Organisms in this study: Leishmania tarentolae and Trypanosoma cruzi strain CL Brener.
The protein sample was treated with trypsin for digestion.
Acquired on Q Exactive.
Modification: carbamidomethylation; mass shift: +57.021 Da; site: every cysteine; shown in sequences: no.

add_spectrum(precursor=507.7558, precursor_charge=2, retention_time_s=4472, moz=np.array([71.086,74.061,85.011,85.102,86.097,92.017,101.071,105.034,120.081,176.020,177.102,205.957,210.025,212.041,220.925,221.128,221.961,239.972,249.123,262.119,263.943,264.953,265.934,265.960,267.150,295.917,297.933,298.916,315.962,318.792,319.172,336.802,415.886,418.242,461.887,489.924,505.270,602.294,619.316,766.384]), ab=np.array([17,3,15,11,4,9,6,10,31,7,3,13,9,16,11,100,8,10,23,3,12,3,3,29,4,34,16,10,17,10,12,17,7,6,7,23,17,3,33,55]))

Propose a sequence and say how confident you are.
TFFNSVGSR
Posterior probability: 0.99

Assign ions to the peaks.
319.172,y3 +GSR
418.242,y4 +V
505.270,y5 +S
619.316,y6 +N
766.384,y7 +F
249.123,b2 +TF
602.294,y6-NH3
74.061,a1
221.128,a2
262.119,FN internal
120.081,imm F

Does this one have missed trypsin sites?
No.

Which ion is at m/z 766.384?
What appears at m/z 766.384 is y7, namely the last 7 residues (FNSVGSR), charge 1+.

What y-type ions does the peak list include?
y3, y4, y5, y6 and y7.